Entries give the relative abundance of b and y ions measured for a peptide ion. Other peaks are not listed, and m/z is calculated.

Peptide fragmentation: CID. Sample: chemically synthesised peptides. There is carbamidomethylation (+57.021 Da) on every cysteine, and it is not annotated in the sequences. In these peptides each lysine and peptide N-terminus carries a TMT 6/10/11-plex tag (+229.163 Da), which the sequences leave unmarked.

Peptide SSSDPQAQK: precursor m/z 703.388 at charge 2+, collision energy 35
317.20 [3] "b1+"; 376.28 [10] "y1+"; 404.23 [2] "b2+"; 491.27 [2] "b3+"; 501.77 [1] "y7++"; 504.33 [6] "y2+";
575.37 [7] "y3+"; 606.29 [100] "b4+"; 800.48 [93] "y5+"; 831.40 [2] "b6+"; 902.44 [3] "b7+"; 915.51 [3] "y6+";
1002.54 [3] "y7+"; 1030.50 [5] "b8+"; 1089.57 [2] "y8+"

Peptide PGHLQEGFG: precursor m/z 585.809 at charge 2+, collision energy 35
223.11 [5] "y2+"; 317.70 [2] "b4++"; 381.73 [19] "b5++"; 384.24 [2] "b2+"; 409.17 [6] "y4+"; 446.25 [50] "b6++";
474.76 [100] "b7++"; 521.30 [14] "b3+"; 537.23 [6] "y5+"; 548.29 [71] "b8++"; 634.39 [20] "b4+"; 650.31 [3] "y6+";
762.45 [25] "b5+"; 891.49 [4] "b6+"; 948.51 [4] "b7+"

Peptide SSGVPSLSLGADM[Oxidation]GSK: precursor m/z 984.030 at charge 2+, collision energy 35
317.20 [4] "b1+"; 376.28 [11] "y1+"; 404.23 [10] "b2+"; 461.26 [35] "b3+"; 463.31 [3] "y2+"; 520.33 [6] "y3+";
560.32 [96] "b4+"; 657.38 [3] "b5+"; 667.36 [33] "y4+"; 704.37 [7] "y12++"; 744.41 [9] "b6+"; 782.39 [8] "y5+";
853.43 [4] "y6+"; 857.49 [22] "b7+"; 910.45 [20] "y7+"; 944.53 [18] "b8+"; 1023.53 [10] "y8+"; 1057.61 [18] "b9+";
1110.57 [21] "y9+"; 1114.63 [8] "b10+"; 1185.67 [9] "b11+"; 1223.65 [4] "y10+"; 1300.69 [73] "b12+"; 1310.68 [4] "y11+";
1407.74 [100] "y12+"; 1447.73 [2] "b13+"; 1504.75 [1] "b14+"; 1506.80 [2] "y13+"; 1563.82 [3] "y14+"; 1591.78 [3] "b15+";
1650.86 [2] "y15+"